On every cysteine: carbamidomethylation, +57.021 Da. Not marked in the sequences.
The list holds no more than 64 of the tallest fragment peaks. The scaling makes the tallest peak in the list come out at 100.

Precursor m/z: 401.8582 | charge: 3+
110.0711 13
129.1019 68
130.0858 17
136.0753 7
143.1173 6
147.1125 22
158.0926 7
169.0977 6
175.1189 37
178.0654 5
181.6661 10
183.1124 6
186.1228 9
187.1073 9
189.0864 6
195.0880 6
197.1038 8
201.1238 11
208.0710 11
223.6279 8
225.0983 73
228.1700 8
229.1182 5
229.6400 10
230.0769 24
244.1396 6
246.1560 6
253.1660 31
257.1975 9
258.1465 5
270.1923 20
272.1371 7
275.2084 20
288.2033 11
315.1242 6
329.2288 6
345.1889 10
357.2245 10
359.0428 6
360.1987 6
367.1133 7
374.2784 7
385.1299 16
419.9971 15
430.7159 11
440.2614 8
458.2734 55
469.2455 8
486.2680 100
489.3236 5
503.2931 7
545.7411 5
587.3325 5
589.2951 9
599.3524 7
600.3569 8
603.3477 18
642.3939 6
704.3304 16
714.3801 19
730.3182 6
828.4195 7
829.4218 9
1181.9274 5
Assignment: IDDIEGDRDR
Chance of being right: 90%
Theoretical neutral mass: 1202.5527 Da
Precursor error: +0.0 ppm
Matched intensity: 11%
Protein's organism: Mycobacterium tuberculosis
Precursor neutral mass: 1202.553 Da
Residues the ladder does not order: I4-D7, R8-D9
Peak annotations:
110.0711 13 unknown
129.1019 68 unknown
130.0858 17 unknown
136.0753 7 unknown
143.1173 6 unknown
147.1125 22 unknown
158.0926 7 y1-NH3
169.0977 6 unknown
175.1189 37 y1
178.0654 5 unknown
181.6661 10 unknown
183.1124 6 unknown
186.1228 9 unknown
187.1073 9 unknown
189.0864 6 unknown
195.0880 6 unknown
197.1038 8 unknown
201.1238 11 a2
208.0710 11 unknown
223.6279 8 y3^2
225.0983 73 unknown
228.1700 8 unknown
229.1182 5 b2
229.6400 10 unknown
230.0769 24 unknown
244.1396 6 unknown
246.1560 6 unknown
253.1660 31 unknown
257.1975 9 unknown
258.1465 5 unknown
270.1923 20 unknown
272.1371 7 y2-H2O
275.2084 20 unknown
288.2033 11 unknown
315.1242 6 unknown
329.2288 6 unknown
345.1889 10 unknown
357.2245 10 unknown
359.0428 6 unknown
360.1987 6 unknown
367.1133 7 unknown
374.2784 7 unknown
385.1299 16 unknown
419.9971 15 unknown
430.7159 11 y7^2
440.2614 8 unknown
458.2734 55 unknown
469.2455 8 unknown
486.2680 100 unknown
489.3236 5 unknown
503.2931 7 unknown
545.7411 5 y9^2
587.3325 5 unknown
589.2951 9 unknown
599.3524 7 unknown
600.3569 8 unknown
603.3477 18 unknown
642.3939 6 unknown
704.3304 16 unknown
714.3801 19 unknown
730.3182 6 y6-NH3
828.4195 7 unknown
829.4218 9 unknown
1181.9274 5 unknown
Likely also present: LRSEIDNVKK, charge 3, m/z 401.23; its peaks: y1 147.1125, b2 270.1923, y2 275.2084, b3 357.2245, y3 374.2784, b4 486.2680, b5 599.3524, y5 603.3477, b6 714.3801, b7 828.4195

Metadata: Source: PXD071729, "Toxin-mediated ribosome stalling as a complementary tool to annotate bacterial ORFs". The sample originates from Mycobacterium tuberculosis H37Rv. The enzyme used for digestion was trypsin. The experiment used Orbitrap Eclipse as its mass spectrometer.